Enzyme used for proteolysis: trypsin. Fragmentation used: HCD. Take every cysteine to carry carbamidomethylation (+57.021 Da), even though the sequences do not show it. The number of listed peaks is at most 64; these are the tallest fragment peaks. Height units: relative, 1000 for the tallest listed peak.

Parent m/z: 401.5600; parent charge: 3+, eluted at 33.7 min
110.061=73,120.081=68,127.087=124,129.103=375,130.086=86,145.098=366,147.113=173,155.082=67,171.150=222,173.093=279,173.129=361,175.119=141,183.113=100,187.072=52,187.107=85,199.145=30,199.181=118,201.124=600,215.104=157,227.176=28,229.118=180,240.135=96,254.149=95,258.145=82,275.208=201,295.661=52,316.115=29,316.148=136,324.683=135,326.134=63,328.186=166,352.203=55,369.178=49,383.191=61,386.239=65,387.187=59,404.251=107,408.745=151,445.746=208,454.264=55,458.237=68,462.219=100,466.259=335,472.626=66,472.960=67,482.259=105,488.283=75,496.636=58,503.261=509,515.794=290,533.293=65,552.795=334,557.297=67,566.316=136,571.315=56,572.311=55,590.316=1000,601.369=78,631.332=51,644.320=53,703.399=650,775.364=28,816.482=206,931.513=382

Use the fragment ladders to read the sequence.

The precursor appears at m/z 401.5600 with charge 3+; its neutral mass is 1201.658 Da.

Start at 19.018 (water plus a proton) and follow the y series from the C-terminus:
y1 147.113: +128.095 = K
y2 275.208: +128.095 = K
y3 404.251: +129.043 = E
y4 533.293: +129.042 = E
y5 590.316: +57.023 = G
y6 703.399: +113.083 = L/I
y7 816.482: +113.083 = L/I
y8 931.513: +115.031 = perhaps D
Gap between the last y ion and the whole peptide (MH+): 271.15 = a gap, not read here

From a start of one proton (1.007), the b ions read from the N-terminal end:
b2 173.093: +172.086 = a gap consistent with A + T
b4 387.187: +214.094 = a gap consistent with D + V

From b 173.093, y 931.513 and the neutral mass: 99.07 = V

So far the sequence reads [172.086]V[115.031]LLGEEKK, with masses in place of the unread parts. I and L are not distinguished.

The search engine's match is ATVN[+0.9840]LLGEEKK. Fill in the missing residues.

172.086 Da is AT, whose residues add up to 172.085.
115.031 Da is N[+0.9840], whose residues add up to 115.027.
Its calculated mass is 1201.655 Da, and the precursor gives 1201.658.

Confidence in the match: confident
Annotated peaks: 129.10: y1-H2O | 130.09: y1-NH3 | 145.10: a2 | 147.11: y1 | 155.08: b2-H2O | 173.09: b2 | 173.13: TV-CO internal | 183.11: TV-H2O internal | 187.07: GE internal | 187.11: VN[+0.9840]-CO internal | 199.18: LL-CO internal | 201.12: TV internal | 215.10: VN[+0.9840] internal | 227.18: LL internal | 229.12: N[+0.9840]L internal | 254.15: b3-H2O | 258.15: y4-H2O^2 | 275.21: y2 | 295.66: y5^2 | 316.12: GEE internal | 316.15: TVN[+0.9840] internal | 328.19: VN[+0.9840]L internal | 352.20: y6^2 | 369.18: b4-H2O | 386.24: y3-H2O | 387.19: b4 | 404.25: y3 | 408.75: y7^2 | 466.26: y8^2 | 482.26: b5-H2O | 515.79: y9^2 | 533.29: y4 | 566.32: y10^2 | 572.31: y5-H2O | 590.32: y5 | 703.40: y6 | 816.48: y7 | 931.51: y8